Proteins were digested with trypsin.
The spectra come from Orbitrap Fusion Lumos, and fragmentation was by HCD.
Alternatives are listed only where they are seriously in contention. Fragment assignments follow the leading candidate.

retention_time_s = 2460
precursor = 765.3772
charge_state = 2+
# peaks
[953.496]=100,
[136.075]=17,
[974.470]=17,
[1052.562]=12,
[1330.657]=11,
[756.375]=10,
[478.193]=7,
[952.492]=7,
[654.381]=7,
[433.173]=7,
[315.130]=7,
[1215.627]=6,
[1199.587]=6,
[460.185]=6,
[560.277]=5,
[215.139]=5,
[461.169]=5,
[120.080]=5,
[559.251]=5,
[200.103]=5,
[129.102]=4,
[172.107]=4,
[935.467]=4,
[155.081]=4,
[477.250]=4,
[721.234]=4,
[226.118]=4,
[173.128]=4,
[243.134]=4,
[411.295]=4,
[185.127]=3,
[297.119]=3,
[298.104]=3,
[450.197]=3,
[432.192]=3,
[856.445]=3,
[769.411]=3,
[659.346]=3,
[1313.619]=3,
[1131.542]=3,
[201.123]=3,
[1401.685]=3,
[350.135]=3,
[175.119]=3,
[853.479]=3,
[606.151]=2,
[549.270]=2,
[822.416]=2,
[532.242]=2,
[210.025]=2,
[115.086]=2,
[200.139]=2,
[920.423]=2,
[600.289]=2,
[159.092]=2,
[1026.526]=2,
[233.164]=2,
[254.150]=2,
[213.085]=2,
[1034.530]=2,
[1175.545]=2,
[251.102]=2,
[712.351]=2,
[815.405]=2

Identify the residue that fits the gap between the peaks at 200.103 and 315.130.
The residue mass of aspartate (D) is 115.027, which matches the gap of 115.027.

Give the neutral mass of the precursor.
1528.740 Da; that is (m/z − 1.00728) times 2.

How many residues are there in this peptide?
13 residues.

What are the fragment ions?
185.127 = y1 +R[+10.0083], 411.295 = y3 +LL, 654.381 = y5 +QD, 769.411 = y6 +D, 856.445 = y7 +S, 953.496 = y8 +P, 477.250 = y8^2, 1052.562 = y9 +V, 1215.627 = y10 +Y, 1330.657 = y11 +D, 1401.685 = y12 +A, 200.103 = b2 +QA, 315.130 = b3 +D, 478.193 = b4 +Y, 1313.619 = y11-NH3, 297.119 = b3-H2O, 298.104 = b3-NH3, 460.185 = b4-H2O, 461.169 = b4-NH3, 559.251 = b5-H2O, 172.107 = a2, 450.197 = a4, 756.375 = precursor-H2O^2, 350.135 = internal ADY, 136.075 = Imm-Y

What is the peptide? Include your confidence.
QADYVPSDQDLLR[+10.0083] - high

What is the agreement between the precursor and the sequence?
Computed m/z 765.3771, giving +0.1 ppm error.

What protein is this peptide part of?
Guanine nucleotide-binding protein G(s) subunit alpha isoforms short (GNAS, P63092), residues 187 to 199.

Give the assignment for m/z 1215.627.
That peak, m/z 1215.627, is y10: the last 10 residues (YVPSDQDLLR), charge 1+.